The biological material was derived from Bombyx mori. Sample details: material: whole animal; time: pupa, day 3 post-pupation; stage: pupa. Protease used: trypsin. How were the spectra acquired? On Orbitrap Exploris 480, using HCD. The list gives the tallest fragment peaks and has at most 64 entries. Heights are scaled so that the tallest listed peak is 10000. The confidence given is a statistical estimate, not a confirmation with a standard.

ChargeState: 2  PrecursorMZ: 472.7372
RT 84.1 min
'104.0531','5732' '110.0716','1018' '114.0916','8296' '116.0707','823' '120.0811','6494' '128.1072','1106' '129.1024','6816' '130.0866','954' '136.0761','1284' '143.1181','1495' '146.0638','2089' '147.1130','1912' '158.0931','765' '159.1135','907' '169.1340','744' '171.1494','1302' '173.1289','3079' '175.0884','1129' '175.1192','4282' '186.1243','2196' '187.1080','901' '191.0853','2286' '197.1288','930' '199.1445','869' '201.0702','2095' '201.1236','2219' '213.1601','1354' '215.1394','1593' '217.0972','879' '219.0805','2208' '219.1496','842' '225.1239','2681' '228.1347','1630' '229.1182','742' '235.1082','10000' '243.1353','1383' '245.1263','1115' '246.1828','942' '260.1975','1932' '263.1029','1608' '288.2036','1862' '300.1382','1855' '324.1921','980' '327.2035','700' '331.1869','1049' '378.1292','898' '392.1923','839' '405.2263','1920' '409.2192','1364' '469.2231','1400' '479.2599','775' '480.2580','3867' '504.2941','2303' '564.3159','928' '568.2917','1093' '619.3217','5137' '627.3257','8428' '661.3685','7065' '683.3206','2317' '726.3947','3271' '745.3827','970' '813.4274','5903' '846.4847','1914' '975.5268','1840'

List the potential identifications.
MSVFAFSR
Confidence in the match: 99%

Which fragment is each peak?
y5+ (627.33) | Imm-F (120.08) | y7+ (813.43) | Imm-M (104.05) | y1+ (175.12) | y4+ (480.26) | y6+ (726.39) | b6+ (683.32) | a2+ (191.09) | b2+ (219.08) | b2-H2O+ (201.07) | b3-H2O+ (300.14) | y3+ (409.22) | y2-NH3+ (245.13) | y3-NH3+ (392.19) | y1-NH3+ (158.09)

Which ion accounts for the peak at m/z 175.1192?
mz=175.1192; ion=y1+; description=the last residue (R), charge 1+